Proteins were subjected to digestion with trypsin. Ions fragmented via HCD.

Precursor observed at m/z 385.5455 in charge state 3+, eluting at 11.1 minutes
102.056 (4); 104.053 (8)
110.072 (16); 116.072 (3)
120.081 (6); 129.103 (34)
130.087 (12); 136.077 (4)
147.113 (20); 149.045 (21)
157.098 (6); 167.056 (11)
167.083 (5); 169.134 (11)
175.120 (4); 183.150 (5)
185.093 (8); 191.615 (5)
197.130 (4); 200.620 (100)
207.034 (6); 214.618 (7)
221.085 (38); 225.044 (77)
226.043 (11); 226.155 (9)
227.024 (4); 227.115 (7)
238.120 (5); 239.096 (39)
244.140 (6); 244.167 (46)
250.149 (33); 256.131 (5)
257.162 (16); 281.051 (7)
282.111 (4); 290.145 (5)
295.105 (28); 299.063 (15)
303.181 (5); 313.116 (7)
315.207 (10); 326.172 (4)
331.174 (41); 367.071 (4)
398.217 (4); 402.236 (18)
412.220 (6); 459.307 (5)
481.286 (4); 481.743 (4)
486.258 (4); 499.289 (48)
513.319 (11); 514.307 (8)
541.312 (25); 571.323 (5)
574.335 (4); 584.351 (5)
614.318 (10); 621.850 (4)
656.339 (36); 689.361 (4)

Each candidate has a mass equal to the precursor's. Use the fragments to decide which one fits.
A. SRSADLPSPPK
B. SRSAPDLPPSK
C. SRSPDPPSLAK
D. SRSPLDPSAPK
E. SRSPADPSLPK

SRSPLDPSAPK, candidate D. Matching the b and y ions to the spectrum gives 4 for A, 3 for B, 4 for C, 12 for D and 5 for E.

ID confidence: almost certain, 99%
Assigned peaks: 129.103 [y1-H2O], 130.087 [y1-NH3], 147.113 [y1], 214.618 [b4++], 226.155 [y2-H2O], 227.115 [b2-NH3], 238.120 [internal PSA-H2O], 244.140 [b2], 244.167 [y2], 250.149 [y5++], 256.131 [internal PSA], 303.181 [a3], 315.207 [y3], 326.172 [internal PLD], 331.174 [b3], 402.236 [y4], 499.289 [y5], 513.319 [a5], 541.312 [b5], 614.318 [y6], 656.339 [b6]